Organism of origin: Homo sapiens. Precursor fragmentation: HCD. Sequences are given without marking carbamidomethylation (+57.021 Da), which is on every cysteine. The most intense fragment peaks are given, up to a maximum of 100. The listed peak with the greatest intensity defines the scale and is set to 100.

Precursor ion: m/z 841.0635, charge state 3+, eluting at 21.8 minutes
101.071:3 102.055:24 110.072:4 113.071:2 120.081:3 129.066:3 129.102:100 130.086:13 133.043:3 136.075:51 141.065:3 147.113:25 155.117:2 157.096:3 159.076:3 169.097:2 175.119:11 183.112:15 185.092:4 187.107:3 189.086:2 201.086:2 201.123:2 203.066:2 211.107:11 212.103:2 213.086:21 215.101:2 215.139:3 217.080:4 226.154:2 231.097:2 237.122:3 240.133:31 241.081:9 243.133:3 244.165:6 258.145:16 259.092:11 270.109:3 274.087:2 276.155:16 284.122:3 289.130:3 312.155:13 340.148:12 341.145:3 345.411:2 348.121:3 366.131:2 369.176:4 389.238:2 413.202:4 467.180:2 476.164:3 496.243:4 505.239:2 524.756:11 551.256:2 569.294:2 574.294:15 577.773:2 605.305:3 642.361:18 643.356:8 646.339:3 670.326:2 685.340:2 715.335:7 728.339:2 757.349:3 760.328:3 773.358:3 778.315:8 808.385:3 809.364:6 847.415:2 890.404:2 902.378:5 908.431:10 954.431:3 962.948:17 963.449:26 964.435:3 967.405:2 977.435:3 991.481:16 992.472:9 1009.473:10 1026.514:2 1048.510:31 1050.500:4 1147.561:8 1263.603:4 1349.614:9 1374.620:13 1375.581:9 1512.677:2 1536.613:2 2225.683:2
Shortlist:
1. (pyro)-QVEEKPDVTYSDVGGCKEQIEK [0.99]
Modified residues: cyclisation to pyroglutamate on the N-terminus
Chemical formula: C107H169N27O41S
Precursor mass error: -0.1 ppm
Taxon: Homo sapiens
Ions assigned: 147.113 y1+, 276.155 y2+, 389.238 y3+, 646.339 y5+, 991.481 y8+, 496.243 y8++, 1048.510 y9+, 524.756 y9++, 1147.561 y10+, 574.294 y10++, 1349.614 y12+, 1512.677 y13+, 962.948 y17++, 211.107 b2+, 340.148 b3+, 809.364 b7+, 908.431 b8+, 1009.473 b9+, 505.239 b9++, 1374.620 b12+, 129.102 y1-H2O+, 130.086 y1-NH3+, 258.145 y2-H2O+, 954.431 y17-NH3++, 992.472 b9-NH3+, 577.773 b10-H2O++, 728.339 b13-H2O++, 757.349 b14-NH3++, 183.112 a2+, 312.155 a3+, 157.096 internal VG, 185.092 internal PD-CO, 187.107 internal DV-CO, 201.123 internal VT, 203.066 internal SD, 213.086 internal PD, 215.101 internal DV, 215.139 internal IE-CO, 226.154 internal KP, 231.097 internal EE-CO, 241.081 internal EE-H2O, 243.133 internal IE, 259.092 internal EE, 289.130 internal CK, 366.131 internal YSD, 413.202 internal PDVT, 101.071 immonium Q, 102.055 immonium E, 133.043 immonium C(cam), 136.075 immonium Y, 963.449 y17++ 13C